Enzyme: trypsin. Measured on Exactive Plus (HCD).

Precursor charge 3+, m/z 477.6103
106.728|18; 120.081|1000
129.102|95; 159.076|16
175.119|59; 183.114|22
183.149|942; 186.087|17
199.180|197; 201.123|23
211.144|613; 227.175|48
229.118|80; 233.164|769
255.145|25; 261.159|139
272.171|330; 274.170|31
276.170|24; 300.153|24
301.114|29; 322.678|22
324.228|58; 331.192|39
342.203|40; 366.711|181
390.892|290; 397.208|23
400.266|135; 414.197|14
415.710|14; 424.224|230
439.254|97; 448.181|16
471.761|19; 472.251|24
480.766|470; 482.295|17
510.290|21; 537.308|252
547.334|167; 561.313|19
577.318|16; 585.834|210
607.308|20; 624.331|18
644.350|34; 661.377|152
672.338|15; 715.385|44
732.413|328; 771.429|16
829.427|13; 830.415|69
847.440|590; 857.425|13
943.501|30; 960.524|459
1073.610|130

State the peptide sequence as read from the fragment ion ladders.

Precursor (3+) at m/z 477.6103: neutral mass 1429.809 Da.

y series, C-terminal residue first, counted from water plus a proton (19.018):
y1 175.119: +156.101 = R
y2 272.171: +97.052 = P
y3 400.266: +128.095 = K
y4 547.334: +147.068 = F
y5 661.377: +114.043 = N
y6 732.413: +71.036 = A
y7 847.440: +115.027 = D
y8 960.524: +113.084 = L/I
y9 1073.610: +113.086 = L/I
Subtract the last y ion from the whole peptide (MH+): 357.21 = an unread stretch

That gives [357.21]LLDANFKPR; these steps do not settle the rest. L is written for L/I.

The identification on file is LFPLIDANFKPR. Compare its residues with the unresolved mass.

LFP accounts for the 357.21 gap (calc. 357.205).
Whole peptide: calculated 1429.808 Da, measured 1429.809.

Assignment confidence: 0.90
Other contenders: LFPIIDANFKPR, probability 0.05
Ions assigned, assuming the first: immonium F at 120.081 | internal PL-CO at 183.149 | a2 at 233.164 | internal PL at 211.144 | y7 at 847.440 | y8²⁺ at 480.766 | y8 at 960.524 | y2 at 272.171 | y6 at 732.413 | y10³⁺ at 390.892 | y9²⁺ at 537.308 | y7²⁺ at 424.224 | y10²⁺ at 585.834 | internal LI-CO at 199.180 | y6²⁺ at 366.711 | y4 at 547.334 | y5 at 661.377 | b2 at 261.159 | y3 at 400.266 | y9 at 1073.610 | internal PLID at 439.254 | internal ID at 229.118 | y7-NH3 at 830.415 | y1 at 175.119 | internal PLI at 324.228 | internal LI at 227.175 | y6-NH3 at 715.385 | internal LID at 342.203 | y5²⁺ at 331.192 | y5-NH3 at 644.350 | y4²⁺ at 274.170 | y8-NH3 at 943.501 | internal DAN at 301.114 | y2-NH3 at 255.145 | y8-NH3²⁺ at 472.251 | internal IDA at 300.153 | internal FK at 276.170 | internal ID-CO at 201.123 | y5-NH3²⁺ at 322.678 | internal PLIDA at 510.290 | y8-H2O²⁺ at 471.761 | internal PLIDAN at 624.331 | internal AN at 186.087 | y10-NH3²⁺ at 577.318 | internal DANF at 448.181 | internal IDAN at 414.197 | y7-NH3²⁺ at 415.710 | y7-H2O at 829.427